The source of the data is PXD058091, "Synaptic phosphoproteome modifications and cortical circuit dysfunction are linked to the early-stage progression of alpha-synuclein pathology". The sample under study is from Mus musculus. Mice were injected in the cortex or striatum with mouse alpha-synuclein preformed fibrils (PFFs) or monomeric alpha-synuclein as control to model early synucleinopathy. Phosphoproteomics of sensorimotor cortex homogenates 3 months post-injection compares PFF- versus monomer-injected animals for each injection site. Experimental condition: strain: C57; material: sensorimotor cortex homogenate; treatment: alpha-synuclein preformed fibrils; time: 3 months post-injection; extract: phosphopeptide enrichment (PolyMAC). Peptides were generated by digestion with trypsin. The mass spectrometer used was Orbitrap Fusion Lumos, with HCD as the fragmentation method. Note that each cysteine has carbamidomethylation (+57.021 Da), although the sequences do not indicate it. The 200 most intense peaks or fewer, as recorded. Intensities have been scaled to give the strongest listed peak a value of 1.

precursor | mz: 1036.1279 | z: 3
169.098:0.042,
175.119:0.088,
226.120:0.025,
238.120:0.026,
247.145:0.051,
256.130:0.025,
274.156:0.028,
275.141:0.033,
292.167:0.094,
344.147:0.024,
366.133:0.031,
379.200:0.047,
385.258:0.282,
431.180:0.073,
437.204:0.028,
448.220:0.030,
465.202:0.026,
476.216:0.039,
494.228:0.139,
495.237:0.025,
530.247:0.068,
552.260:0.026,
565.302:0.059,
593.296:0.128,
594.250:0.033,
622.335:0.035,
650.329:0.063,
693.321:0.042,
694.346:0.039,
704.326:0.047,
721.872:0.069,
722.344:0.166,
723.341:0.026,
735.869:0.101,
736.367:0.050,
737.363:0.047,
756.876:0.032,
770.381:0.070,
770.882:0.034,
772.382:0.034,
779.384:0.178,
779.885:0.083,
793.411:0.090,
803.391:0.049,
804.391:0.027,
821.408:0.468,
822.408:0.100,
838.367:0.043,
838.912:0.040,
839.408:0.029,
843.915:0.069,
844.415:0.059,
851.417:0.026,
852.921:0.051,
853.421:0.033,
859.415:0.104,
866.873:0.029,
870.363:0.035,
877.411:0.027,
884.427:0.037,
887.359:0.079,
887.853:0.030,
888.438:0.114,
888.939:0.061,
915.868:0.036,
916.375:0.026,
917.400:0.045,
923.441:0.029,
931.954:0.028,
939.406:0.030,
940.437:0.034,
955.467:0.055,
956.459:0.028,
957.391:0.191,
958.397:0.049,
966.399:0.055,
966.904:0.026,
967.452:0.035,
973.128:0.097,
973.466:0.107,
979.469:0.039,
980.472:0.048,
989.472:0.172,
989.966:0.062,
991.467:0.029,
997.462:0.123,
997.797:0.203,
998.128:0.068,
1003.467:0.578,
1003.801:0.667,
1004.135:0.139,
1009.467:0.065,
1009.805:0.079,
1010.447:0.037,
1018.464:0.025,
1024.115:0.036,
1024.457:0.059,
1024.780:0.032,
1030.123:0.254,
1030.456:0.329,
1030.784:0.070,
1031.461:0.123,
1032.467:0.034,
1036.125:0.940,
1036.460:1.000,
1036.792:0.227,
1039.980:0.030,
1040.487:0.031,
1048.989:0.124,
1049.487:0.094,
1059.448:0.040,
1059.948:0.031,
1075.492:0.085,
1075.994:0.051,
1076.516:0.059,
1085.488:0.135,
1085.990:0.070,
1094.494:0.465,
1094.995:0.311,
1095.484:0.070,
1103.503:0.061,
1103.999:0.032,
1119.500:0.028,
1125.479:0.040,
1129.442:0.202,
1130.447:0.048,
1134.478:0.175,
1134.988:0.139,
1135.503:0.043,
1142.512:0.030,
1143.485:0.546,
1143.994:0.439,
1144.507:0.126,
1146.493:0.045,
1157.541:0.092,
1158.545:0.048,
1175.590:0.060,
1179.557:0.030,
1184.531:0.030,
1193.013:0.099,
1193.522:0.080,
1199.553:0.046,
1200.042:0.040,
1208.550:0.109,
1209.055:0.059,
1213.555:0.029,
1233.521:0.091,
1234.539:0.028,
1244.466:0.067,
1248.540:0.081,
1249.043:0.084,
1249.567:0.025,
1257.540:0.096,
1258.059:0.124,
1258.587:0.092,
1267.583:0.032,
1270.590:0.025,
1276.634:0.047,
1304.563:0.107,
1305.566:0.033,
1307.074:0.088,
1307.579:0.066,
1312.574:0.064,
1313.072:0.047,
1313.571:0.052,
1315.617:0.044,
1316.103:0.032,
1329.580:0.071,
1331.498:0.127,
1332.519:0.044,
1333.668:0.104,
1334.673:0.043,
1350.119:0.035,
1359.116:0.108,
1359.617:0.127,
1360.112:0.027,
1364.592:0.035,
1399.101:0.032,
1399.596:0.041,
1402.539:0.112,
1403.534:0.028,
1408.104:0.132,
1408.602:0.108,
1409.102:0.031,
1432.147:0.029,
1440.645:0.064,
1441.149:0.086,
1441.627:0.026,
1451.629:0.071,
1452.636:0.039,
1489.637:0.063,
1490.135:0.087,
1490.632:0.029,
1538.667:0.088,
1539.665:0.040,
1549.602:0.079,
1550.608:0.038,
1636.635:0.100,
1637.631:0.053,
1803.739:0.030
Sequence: KYSDVEVPASVTGHSFASDGDSGTCS(ph)PLR - good
Molecular formula: C127H197N36O51PS; Explained intensity: 78%; Measured neutral mass: 3105.362 Da; Residues the ladder does not order: P8-A9, S10-V11, G20-D21, G23-C25, P27-L28
Assigned peaks:
169.098: int(PA)
175.119: y1
238.120: int(PAS-H2O)
256.130: int(PAS)
274.156: b2-H2O
275.141: b2-NH3
292.167: b2
344.147: int(DVE)
366.133: int(YSD)
379.200: b3
385.258: y3
431.180: int(SDVE)
465.202: int(YSDV)
476.216: b4-H2O
494.228: b4
552.260: y4
565.302: a5
593.296: b5
694.346: a6
704.326: b6-H2O
722.344: b6
723.341: b6 isotope
735.869: b14^2+
736.367: b14^2+ isotope
770.381: b15-H2O^2+
770.882: b15-H2O^2+ isotope
772.382: y7-H3PO4
779.384: b15^2+
779.885: b15^2+ isotope
793.411: a7
803.391: b7-H2O
804.391: b7-H2O isotope
821.408: b7
822.408: b7 isotope
838.367: y16-H3PO4^2+
843.915: b16-H2O^2+
844.415: b16-H2O^2+ isotope
852.921: b16^2+
853.421: b16^2+ isotope
859.415: y8-H3PO4
866.873: y17-H3PO4^2+
870.363: y7
887.359: y16^2+
887.853: y16^2+ isotope
888.438: b17^2+
888.939: b17^2+ isotope
915.868: y17^2+
916.375: y17^2+ isotope
917.400: y18-H3PO4^2+
923.441: b18-NH3^2+
931.954: b18^2+
957.391: y8
958.397: y8 isotope
980.472: b19-H2O^2+
989.472: b19^2+
989.966: b19^2+ isotope
1003.467: precursor-H3PO4^3+
1003.801: precursor-H3PO4^3+ isotope
1004.135: precursor-H3PO4^3+ 2nd isotope
1009.467: b20-NH3^2+
1010.447: y20-H3PO4^2+
1030.123: precursor-H2O^3+
1030.456: precursor-H2O^3+ isotope
1030.784: precursor-H2O^3+ 2nd isotope
1036.125: precursor^3+
1036.460: precursor^3+ isotope
1036.792: precursor^3+ 2nd isotope
1059.448: y20^2+
1059.948: y20^2+ isotope
1075.492: b21^2+
1075.994: b21^2+ isotope
1094.494: y22-H3PO4^2+
1094.995: y22-H3PO4^2+ isotope
1129.442: y10
1130.447: y10 isotope
1134.478: y22-H2O^2+
1134.988: y22-H2O^2+ isotope
1143.485: y22^2+
1143.994: y22^2+ isotope
1146.493: y11-H3PO4
1175.590: b11
1193.013: y23^2+
1193.522: y23^2+ isotope
1208.550: y24-H3PO4^2+
1209.055: y24-H3PO4^2+ isotope
1233.521: y12-H3PO4
1244.466: y11
1248.540: y24-H2O^2+
1249.043: y24-H2O^2+ isotope
1257.540: y24^2+
1304.563: y13-H3PO4
1305.566: y13-H3PO4 isotope
1307.074: y25^2+
1307.579: y25^2+ isotope
1312.574: b26-H3PO4^2+
1313.072: b26-H3PO4^2+ isotope
1313.571: b26-H3PO4^2+ 2nd isotope
1331.498: y12
1333.668: b13
1334.673: b13 isotope
1359.116: y27-H3PO4^2+
1359.617: y27-H3PO4^2+ isotope
1360.112: y27-H3PO4^2+ 2nd isotope
1364.592: y26^2+
1399.101: y27-H2O^2+
1399.596: y27-H2O^2+ isotope
1402.539: y13
1403.534: y13 isotope
1408.104: y27^2+
1408.602: y27^2+ isotope
1409.102: y27^2+ 2nd isotope
1440.645: y28-H3PO4^2+
1441.149: y28-H3PO4^2+ isotope
1451.629: y14-H3PO4
1452.636: y14-H3PO4 isotope
1489.637: y28^2+
1490.135: y28^2+ isotope
1490.632: y28^2+ 2nd isotope
1538.667: y15-H3PO4
1539.665: y15-H3PO4 isotope
1549.602: y14
1550.608: y14 isotope
1636.635: y15
1637.631: y15 isotope